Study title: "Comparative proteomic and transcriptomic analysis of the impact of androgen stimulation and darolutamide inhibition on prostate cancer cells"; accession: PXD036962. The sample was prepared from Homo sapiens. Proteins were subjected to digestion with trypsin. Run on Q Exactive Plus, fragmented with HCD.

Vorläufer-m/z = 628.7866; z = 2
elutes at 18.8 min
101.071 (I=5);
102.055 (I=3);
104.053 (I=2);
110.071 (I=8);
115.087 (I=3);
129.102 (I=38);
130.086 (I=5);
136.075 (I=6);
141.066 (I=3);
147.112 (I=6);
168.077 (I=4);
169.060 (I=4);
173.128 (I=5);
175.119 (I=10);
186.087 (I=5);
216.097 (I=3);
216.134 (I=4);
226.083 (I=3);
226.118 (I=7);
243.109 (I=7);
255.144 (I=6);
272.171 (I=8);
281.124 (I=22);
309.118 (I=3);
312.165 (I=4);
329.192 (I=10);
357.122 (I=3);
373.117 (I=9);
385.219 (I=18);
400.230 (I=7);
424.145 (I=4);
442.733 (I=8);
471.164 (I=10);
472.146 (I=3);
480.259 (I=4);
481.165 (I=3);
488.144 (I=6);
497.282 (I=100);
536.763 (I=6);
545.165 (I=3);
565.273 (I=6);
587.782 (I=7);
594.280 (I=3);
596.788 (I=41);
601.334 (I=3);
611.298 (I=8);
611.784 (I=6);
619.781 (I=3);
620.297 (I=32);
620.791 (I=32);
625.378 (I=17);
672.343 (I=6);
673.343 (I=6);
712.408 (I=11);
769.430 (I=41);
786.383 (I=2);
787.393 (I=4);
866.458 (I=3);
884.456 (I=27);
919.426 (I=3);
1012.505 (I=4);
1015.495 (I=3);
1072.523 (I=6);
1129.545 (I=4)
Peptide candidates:
#1 (-17.03)-QGGM(+15.99)DGSKPAGPR 99%
PTMs: cyclisation to pyroglutamate on the N-terminus and oxidation on M4; Explained intensity: 58%; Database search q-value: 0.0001; Protein match: Ankyrin repeat and SOCS box protein 9 (ASB9, Q96DX5); Taxon: Homo sapiens; Residues whose order the peaks leave open: Q1-G2
Assigned peaks:
mz,ion
175.12,y1
272.17,y2
329.19,y3
400.23,y4
497.28,y5
625.38,y6
712.41,y7
769.43,y8
385.22,y8(2+)
884.46,y9
442.73,y9(2+)
169.06,b2
226.08,b3
373.12,b4
488.14,b5
545.17,b6
255.14,y2-17
312.17,y3-17
480.26,y5-17
309.12,b4-64
424.15,b5-64
481.17,b6-64
141.07,a2
596.79,parent-64(2+)
619.78,parent-18(2+)
216.13,internal SK
226.12,internal PAG
101.07,Imm-Q
104.05,Imm-M